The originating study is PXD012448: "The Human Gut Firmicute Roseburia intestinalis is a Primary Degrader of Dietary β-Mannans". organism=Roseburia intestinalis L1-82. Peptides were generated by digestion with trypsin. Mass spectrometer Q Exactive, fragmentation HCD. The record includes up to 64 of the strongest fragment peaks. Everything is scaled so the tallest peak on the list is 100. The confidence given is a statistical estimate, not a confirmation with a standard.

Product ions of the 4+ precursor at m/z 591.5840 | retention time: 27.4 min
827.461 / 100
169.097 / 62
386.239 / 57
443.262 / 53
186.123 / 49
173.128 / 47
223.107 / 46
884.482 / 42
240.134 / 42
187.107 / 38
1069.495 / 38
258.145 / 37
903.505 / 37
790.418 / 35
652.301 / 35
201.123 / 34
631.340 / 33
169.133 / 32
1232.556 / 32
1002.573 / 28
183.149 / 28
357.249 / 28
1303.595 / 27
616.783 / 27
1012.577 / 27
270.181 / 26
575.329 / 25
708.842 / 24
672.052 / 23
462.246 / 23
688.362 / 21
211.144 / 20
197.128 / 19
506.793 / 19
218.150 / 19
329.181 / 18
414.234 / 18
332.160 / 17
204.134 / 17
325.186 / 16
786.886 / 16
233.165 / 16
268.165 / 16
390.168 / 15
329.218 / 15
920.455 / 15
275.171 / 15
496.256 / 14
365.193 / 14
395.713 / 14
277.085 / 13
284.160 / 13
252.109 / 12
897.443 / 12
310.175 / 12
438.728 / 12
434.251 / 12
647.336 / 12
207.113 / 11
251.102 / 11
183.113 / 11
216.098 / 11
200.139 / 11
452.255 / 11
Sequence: VSYPINHITNIVK(cam)PVSSAPAAK 0.35
Annotated peaks: y9 at 827.46 | b2-H2O at 169.10 | y4 at 386.24 | internal APA at 240.13 | b2 at 187.11 | y2-NH3 at 201.12 | y7 at 631.34 | y10 at 1012.58 | internal PINHI at 575.33 | y19^3 at 672.05 | internal PINH at 462.25 | y10^2 at 506.79 | y2 at 218.15 | internal ITN at 329.18 | y9^2 at 414.23 | b3-H2O at 332.16 | internal PIN at 325.19 | internal INH at 365.19 | internal PVS at 284.16 | y2-H2O at 200.14